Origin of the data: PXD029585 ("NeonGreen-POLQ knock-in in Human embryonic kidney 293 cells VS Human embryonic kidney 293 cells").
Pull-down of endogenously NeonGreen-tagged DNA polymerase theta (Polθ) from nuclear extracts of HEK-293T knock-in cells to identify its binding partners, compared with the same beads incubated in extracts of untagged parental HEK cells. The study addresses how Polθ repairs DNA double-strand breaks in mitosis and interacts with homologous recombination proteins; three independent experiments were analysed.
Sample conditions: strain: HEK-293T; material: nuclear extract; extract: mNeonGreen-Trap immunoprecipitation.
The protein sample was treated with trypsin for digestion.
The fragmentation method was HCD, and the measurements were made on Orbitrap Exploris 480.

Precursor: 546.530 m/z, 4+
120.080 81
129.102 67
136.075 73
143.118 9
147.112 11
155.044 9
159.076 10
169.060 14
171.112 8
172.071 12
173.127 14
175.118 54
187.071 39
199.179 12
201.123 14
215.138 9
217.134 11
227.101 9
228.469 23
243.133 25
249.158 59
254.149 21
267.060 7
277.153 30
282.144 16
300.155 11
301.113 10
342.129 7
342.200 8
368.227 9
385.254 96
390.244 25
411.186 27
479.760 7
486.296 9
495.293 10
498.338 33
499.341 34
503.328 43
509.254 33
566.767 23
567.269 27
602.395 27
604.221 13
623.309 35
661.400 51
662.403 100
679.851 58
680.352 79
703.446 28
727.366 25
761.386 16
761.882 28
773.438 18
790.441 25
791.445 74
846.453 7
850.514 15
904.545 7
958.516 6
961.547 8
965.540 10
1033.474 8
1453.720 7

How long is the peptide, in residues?
19 residues long.

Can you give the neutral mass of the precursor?
By the relation M = (m/z − 1.00728) × 4, M is 2182.091 Da.

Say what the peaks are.
175.118 = y1 +R | 390.244 = y3 +SK | 503.328 = y4 +L | 602.395 = y5 +V | 703.446 = y6 +T | 850.514 = y7 +F | 965.540 = y8 +D | 1453.720 = y12 | 727.366 = y12++ | 172.071 = b2 +NG | 301.113 = b3 +E | 486.296 = y4-NH3 | 155.044 = b2-NH3 | 342.129 = internal-PED | 604.221 = internal-PEDFD | 120.080 = immonium F

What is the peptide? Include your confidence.
1. NGETSLKPEDFDFTVLSKR (prob. 99%)

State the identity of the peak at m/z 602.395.
m/z 602.395, ion y5, the last 5 residues (VLSKR), charge 1+.

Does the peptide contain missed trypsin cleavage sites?
1: after K18.